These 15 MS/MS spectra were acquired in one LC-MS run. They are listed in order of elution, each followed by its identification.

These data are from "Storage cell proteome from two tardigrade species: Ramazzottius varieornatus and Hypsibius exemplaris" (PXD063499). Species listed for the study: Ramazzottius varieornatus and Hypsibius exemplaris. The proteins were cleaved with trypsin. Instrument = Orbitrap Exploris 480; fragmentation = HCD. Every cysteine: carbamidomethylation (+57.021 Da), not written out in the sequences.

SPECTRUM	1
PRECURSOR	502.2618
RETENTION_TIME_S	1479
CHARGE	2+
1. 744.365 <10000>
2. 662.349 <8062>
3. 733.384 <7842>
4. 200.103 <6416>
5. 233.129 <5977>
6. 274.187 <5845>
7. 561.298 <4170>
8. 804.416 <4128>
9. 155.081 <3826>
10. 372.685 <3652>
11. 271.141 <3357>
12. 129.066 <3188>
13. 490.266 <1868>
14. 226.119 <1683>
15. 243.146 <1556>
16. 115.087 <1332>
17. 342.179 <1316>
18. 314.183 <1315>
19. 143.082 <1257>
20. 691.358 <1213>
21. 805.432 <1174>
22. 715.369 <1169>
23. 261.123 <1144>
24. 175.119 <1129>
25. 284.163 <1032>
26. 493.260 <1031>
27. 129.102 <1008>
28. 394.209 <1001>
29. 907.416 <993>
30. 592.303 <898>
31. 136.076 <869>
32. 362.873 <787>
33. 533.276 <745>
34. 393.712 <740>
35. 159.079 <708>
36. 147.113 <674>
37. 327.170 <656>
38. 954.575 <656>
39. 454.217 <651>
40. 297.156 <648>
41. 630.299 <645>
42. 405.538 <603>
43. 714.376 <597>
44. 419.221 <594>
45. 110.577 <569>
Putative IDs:
* AGAAATATDVR: 99%
Bonds covered: 8 of 10
Peaks accounted for:
115.087  internal AA-CO
129.066  b_2+
143.082  internal AA
175.119  y_1+
200.103  b_3+
243.146  a_4+
271.141  b_4+
274.187  y_2+
314.183  a_5+
342.179  b_5+
393.712  y_8-H2O++
490.266  y_4+
493.260  p-H2O++
561.298  y_5+
662.349  y_6+
715.369  y_7-H2O+
733.384  y_7+
804.416  y_8+

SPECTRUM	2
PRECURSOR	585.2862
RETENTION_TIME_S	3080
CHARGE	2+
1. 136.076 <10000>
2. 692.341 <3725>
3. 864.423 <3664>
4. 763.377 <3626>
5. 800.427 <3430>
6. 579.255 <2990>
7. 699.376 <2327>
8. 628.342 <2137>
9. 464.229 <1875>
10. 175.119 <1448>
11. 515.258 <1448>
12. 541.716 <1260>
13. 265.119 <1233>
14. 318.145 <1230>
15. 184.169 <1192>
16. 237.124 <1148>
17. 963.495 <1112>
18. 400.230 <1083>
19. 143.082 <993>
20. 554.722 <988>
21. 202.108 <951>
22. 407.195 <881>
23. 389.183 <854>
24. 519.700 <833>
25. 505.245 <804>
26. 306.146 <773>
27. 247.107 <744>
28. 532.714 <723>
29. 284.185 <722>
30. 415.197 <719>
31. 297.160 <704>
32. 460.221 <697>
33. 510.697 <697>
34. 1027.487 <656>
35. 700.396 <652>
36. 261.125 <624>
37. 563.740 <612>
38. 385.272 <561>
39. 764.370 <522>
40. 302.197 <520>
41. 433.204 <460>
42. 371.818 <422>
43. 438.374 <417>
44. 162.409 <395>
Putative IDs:
* AAYTALDAAM(+15.99)R: 99%
Bonds covered: 7 of 10
Peaks accounted for:
136.076  imm(Y)
143.082  b_2+
175.119  y_1+
237.124  internal YT-CO
247.107  internal YT-H2O
265.119  internal YT
306.146  b_3+
389.183  b_4-H2O+
400.230  y_4-CH4SO+
407.195  b_4+
460.221  b_5-H2O+
464.229  y_4+
505.245  y_9-H2O++
515.258  y_5-CH4SO+
579.255  y_5+
628.342  y_6-CH4SO+
692.341  y_6+
699.376  y_7-CH4SO+
763.377  y_7+
800.427  y_8-CH4SO+
864.423  y_8+
963.495  y_9-CH4SO+
1027.487  y_9+

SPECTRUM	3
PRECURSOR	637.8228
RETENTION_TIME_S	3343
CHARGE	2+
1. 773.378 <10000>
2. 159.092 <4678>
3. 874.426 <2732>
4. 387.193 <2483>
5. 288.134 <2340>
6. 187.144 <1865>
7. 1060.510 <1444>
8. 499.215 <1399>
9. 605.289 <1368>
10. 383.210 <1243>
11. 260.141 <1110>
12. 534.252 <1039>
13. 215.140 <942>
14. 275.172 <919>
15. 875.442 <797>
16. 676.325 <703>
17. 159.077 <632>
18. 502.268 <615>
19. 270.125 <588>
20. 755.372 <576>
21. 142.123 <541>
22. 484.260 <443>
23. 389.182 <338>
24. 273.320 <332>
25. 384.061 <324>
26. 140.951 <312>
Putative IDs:
* LTWTPAAGSDQK: 99%
Bonds covered: 7 of 11
Peaks accounted for:
159.092  imm(W)
187.144  a_2+
215.140  b_2+
260.141  internal TW-CO
270.125  internal TW-H2O
275.172  y_2+
288.134  internal TW
383.210  b_3-H2O+
387.193  y_8++
389.182  internal TWT
484.260  b_4-H2O+
499.215  internal PAAGSD
502.268  b_4+
534.252  y_5+
605.289  y_6+
676.325  y_7+
755.372  y_8-H2O+
773.378  y_8+
874.426  y_9+
1060.510  y_10+

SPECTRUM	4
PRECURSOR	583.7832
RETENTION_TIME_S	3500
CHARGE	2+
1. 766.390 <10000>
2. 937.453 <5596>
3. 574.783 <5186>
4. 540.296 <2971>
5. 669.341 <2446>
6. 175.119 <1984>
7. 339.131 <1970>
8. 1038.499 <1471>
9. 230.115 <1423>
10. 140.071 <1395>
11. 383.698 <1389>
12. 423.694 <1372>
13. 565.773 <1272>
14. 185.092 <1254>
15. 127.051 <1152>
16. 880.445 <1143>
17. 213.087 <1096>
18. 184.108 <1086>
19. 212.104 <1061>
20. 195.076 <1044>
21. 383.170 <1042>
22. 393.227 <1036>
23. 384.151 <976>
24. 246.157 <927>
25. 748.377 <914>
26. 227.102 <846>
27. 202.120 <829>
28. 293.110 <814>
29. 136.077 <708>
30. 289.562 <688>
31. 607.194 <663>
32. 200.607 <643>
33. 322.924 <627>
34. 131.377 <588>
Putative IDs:
* QTGNPEFFAR: 99%
Bonds covered: 9 of 9
Peaks accounted for:
175.119  y_1+
202.120  a_2+
212.104  b_2-H2O+
213.087  b_2-NH3+
227.102  internal PE
230.115  b_2+
246.157  y_2+
383.170  b_4-H2O+
383.698  y_6++
384.151  b_4-NH3+
393.227  y_3+
540.296  y_4+
574.783  p-H2O++
669.341  y_5+
748.377  y_6-H2O+
766.390  y_6+
880.445  y_7+
937.453  y_8+
1038.499  y_9+

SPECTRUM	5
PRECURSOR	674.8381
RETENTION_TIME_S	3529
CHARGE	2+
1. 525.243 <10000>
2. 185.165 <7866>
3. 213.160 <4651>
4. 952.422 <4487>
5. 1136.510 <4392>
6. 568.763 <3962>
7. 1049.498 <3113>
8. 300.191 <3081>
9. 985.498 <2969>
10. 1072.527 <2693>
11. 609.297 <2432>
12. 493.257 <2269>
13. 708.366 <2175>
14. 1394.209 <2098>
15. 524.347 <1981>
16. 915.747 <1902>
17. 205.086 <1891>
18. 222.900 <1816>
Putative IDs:
* VLSPEDVDTVM(+15.99)K: 90%
Bonds covered: 5 of 11
Peaks accounted for:
185.165  a_2+
213.160  b_2+
300.191  b_3+
525.243  y_9++
568.763  y_10++
609.297  y_5+
708.366  y_6+
952.422  y_8+
1049.498  y_9+
1136.510  y_10+

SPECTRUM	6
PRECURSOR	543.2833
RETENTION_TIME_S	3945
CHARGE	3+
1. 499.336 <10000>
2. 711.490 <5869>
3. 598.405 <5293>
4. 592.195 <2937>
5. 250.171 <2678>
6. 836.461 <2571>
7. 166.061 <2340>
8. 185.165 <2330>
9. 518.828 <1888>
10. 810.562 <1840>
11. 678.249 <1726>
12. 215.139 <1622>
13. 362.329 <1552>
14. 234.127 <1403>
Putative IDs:
* M(+15.99)DDDVPEVIVPVRK: 90%
Bonds covered: 5 of 13
Peaks accounted for:
250.171  y_4++
499.336  y_4+
518.828  y_9++
592.195  b_5+
598.405  y_5+
711.490  y_6+
810.562  y_7+

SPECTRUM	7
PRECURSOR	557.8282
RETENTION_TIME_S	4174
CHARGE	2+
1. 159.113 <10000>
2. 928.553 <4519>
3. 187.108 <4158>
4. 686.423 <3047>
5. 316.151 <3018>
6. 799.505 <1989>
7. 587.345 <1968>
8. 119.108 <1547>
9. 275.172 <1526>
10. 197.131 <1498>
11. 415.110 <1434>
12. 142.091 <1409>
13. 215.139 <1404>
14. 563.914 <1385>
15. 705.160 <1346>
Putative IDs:
* SVEIVQALGAK: 99%
Bonds covered: 4 of 10
Peaks accounted for:
159.113  a_2+
187.108  b_2+
275.172  y_3+
316.151  b_3+
686.423  y_7+
799.505  y_8+
928.553  y_9+

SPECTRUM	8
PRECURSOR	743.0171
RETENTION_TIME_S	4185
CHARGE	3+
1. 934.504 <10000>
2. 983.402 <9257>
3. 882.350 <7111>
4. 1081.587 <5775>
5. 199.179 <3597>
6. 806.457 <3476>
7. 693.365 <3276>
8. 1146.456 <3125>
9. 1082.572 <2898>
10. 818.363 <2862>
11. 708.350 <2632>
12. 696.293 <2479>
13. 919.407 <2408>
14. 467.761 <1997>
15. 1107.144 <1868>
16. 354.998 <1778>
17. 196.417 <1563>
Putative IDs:
* ILGSHANLQFYTGESM(+15.99)DAEK: 90%
Bonds covered: 7 of 19
Peaks accounted for:
199.179  a_2+
467.761  b_9++
693.365  b_7+
696.293  y_6+
806.457  b_8+
882.350  y_8+
919.407  y_9-CH4SO+
934.504  b_9+
983.402  y_9+
1081.587  b_10+
1146.456  y_10+

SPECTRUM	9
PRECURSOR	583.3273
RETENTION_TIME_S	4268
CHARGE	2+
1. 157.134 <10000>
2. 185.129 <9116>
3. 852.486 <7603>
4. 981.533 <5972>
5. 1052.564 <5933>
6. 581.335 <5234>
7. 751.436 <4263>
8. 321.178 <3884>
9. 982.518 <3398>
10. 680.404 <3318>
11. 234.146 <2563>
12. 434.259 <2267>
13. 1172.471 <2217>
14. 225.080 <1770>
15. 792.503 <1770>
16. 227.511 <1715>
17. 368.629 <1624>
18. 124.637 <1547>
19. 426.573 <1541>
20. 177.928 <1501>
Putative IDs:
* LAETAVFLSSK: 99%
Bonds covered: 9 of 10
Peaks accounted for:
157.134  a_2+
185.129  b_2+
234.146  y_2+
321.178  y_3+
434.259  y_4+
581.335  y_5+
680.404  y_6+
751.436  y_7+
852.486  y_8+
981.533  y_9+
1052.564  y_10+

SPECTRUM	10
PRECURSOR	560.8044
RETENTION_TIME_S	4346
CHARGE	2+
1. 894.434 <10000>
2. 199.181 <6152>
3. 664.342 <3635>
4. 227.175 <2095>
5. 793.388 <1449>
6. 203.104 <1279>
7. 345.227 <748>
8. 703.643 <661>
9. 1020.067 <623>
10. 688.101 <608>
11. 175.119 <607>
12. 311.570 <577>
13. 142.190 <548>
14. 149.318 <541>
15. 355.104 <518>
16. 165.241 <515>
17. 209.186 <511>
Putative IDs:
* LITEGFDVAR: 99%
Bonds covered: 5 of 9
Peaks accounted for:
175.119  y_1+
199.181  a_2+
227.175  b_2+
345.227  y_3+
664.342  y_6+
793.388  y_7+
894.434  y_8+

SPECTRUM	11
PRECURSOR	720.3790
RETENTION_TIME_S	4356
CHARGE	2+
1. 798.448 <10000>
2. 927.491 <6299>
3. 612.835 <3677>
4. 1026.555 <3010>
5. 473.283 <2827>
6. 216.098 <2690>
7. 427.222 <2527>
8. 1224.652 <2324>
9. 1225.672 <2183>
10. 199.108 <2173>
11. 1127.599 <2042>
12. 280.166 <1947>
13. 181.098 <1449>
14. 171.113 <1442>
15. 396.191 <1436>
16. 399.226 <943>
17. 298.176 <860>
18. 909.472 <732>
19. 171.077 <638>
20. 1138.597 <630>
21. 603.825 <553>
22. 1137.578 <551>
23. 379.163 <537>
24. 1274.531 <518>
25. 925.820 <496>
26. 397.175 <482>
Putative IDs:
* TNPTVEPLDGALGR: 90%
Bonds covered: 6 of 13
Peaks accounted for:
171.113  internal LG
181.098  internal PT-H2O
199.108  internal PT
216.098  b_2+
280.166  internal PTV-H2O
298.176  internal PTV
396.191  b_4-H2O+
397.175  b_4-NH3+
427.222  internal PTVE
473.283  y_5+
603.825  y_12-H2O++
612.835  y_12++
798.448  y_8+
909.472  y_9-H2O+
927.491  y_9+
1026.555  y_10+
1127.599  y_11+
1224.652  y_12+

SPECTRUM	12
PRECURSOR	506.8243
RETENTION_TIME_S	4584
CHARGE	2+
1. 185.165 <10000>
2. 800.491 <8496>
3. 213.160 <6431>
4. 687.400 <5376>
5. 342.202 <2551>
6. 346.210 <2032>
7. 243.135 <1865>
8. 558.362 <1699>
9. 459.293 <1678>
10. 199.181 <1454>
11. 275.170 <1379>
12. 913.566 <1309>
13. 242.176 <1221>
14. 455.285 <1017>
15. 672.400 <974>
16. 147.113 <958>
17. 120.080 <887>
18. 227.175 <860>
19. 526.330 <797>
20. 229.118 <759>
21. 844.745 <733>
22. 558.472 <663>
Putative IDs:
* VLIEVLAQK: 99%
Bonds covered: 8 of 8
Peaks accounted for:
147.113  y_1+
185.165  a_2+
199.181  internal LI-CO
213.160  b_2+
227.175  internal LI
229.118  internal EV
243.135  internal IE
275.170  y_2+
342.202  internal IEV
346.210  y_3+
455.285  b_4+
459.293  y_4+
558.362  y_5+
687.400  y_6+
800.491  y_7+
913.566  y_8+

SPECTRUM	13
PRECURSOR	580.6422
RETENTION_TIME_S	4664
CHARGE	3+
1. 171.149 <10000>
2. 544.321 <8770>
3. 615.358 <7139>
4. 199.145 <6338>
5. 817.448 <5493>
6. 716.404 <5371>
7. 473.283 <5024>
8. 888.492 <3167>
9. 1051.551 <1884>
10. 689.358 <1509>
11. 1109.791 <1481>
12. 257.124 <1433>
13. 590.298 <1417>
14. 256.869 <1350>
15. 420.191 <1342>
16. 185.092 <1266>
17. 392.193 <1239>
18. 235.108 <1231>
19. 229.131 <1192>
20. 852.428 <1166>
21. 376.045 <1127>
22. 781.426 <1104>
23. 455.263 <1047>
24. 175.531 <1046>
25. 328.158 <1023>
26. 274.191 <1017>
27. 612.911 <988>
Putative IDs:
* VVAGGAYAYATTAAAQVR: 99%
Bonds covered: 10 of 17
Peaks accounted for:
171.149  a_2+
199.145  b_2+
235.108  internal AY
257.124  internal AGGA
274.191  y_2+
455.263  b_6+
473.283  y_4+
544.321  y_5+
615.358  y_6+
689.358  b_8+
716.404  y_7+
817.448  y_8+
852.428  b_9+
888.492  y_9+
1051.551  y_10+

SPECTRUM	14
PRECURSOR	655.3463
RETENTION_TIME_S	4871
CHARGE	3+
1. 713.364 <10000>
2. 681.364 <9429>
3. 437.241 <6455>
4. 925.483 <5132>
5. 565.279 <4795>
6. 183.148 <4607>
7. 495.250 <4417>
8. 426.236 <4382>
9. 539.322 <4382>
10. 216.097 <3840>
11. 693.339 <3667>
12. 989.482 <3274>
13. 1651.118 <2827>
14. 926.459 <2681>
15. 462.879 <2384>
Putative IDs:
* TNPLLPPIEPAQQATAM(+15.99)R: 90%
Bonds covered: 6 of 17
Peaks accounted for:
216.097  b_2+
426.236  b_4+
437.241  internal PPIE
495.250  y_9++
539.322  b_5+
565.279  y_5+
681.364  y_13-CH4SO++
693.339  y_6+
713.364  y_13++
925.483  y_9-CH4SO+
989.482  y_9+

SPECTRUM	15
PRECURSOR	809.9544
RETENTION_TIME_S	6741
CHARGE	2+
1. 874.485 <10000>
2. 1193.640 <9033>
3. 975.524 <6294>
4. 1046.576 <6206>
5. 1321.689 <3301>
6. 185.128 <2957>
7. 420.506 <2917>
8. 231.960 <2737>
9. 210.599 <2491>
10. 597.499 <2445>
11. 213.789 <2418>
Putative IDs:
* IALQFATPLNVEFR: 90%
Bonds covered: 6 of 13
Peaks accounted for:
185.128  b_2+
874.485  y_7+
975.524  y_8+
1046.576  y_9+
1193.640  y_10+
1321.689  y_11+